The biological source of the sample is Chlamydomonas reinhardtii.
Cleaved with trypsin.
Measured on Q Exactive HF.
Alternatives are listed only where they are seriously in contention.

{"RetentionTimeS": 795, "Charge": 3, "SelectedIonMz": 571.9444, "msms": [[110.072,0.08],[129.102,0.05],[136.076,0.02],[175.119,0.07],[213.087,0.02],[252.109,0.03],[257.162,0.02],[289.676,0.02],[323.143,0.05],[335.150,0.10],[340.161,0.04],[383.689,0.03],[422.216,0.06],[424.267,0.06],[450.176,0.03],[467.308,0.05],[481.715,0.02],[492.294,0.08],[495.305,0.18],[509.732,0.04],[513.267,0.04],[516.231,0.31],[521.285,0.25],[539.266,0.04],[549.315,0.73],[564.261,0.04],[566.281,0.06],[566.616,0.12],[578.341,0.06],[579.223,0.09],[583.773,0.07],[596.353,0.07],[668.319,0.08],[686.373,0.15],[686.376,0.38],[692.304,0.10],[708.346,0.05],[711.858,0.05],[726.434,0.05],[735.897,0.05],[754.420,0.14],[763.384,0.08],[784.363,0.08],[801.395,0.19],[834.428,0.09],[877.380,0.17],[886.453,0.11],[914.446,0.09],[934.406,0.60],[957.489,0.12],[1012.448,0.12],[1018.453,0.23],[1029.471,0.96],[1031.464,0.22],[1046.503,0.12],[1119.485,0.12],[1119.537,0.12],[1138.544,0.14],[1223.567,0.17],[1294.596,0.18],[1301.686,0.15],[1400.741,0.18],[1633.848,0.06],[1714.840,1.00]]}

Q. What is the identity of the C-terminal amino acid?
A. Lysine, written K.

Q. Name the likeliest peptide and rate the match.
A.
1. NHAVVM(+15.99)PDADVDSTVK (confidence 0.99)

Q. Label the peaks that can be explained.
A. 110.072 immonium H, 129.102 y1-18, 252.109 b2, 323.143 b3, 422.216 b4, 521.285 b5, 668.319 b6, 763.384 y7, 784.363 b15^2, 834.428 y8, 934.406 b9-17, 1029.471 y10-17, 1046.503 y10

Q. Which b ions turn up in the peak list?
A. b2, b3, b4, b5, b6 and b15.